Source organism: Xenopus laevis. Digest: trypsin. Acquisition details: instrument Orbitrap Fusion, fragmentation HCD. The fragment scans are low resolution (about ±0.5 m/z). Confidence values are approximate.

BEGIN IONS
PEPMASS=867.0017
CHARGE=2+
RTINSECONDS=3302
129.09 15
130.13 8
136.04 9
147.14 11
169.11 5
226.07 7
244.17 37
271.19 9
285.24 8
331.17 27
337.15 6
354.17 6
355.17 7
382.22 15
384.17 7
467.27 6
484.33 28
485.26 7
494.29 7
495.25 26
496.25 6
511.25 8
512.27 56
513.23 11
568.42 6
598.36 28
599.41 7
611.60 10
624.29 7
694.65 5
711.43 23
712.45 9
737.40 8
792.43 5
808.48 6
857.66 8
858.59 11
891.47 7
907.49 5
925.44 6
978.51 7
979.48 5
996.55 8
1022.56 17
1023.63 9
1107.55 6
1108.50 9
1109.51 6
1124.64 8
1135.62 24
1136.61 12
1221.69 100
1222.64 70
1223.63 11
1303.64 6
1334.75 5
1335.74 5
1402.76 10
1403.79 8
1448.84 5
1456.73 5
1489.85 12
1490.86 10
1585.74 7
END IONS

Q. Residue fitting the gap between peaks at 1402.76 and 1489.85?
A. Observed 87.09, residue mass 87.03, matched to serine (S).

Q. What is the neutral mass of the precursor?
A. (m/z − 1.00728) × 2 = 1731.989 Da.

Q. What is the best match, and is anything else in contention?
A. KGVNLPGAAVDLPAVSPK (confidence 99%)

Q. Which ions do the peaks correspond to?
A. 129.09 y1-H2O; 147.14 y1; 169.11 b2-NH3; 226.07 y2-H2O; 244.17 y2; 285.24 b3; 331.17 y3; 382.22 b4-NH3; 484.33 a5; 494.29 b5-H2O; 495.25 b5-NH3; 496.25 b5-NH3 13C; 512.27 b5; 513.23 b5 13C; 568.42 b12 2+; 598.36 y6; 599.41 y6 13C; 611.60 y13 2+; 711.43 y7; 712.45 y7 13C; 737.40 b8; 925.44 y9; 978.51 y10-H2O; 996.55 y10; 1022.56 b11; 1023.63 b11 13C; 1124.64 y12; 1135.62 b12; 1136.61 b12 13C; 1221.69 y13; 1222.64 y13 13C; 1303.64 b14; 1334.75 y14; 1402.76 b15; 1403.79 b15 13C; 1448.84 y15; 1489.85 b16; 1490.86 b16 13C

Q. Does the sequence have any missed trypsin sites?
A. 1 skipped, after K1.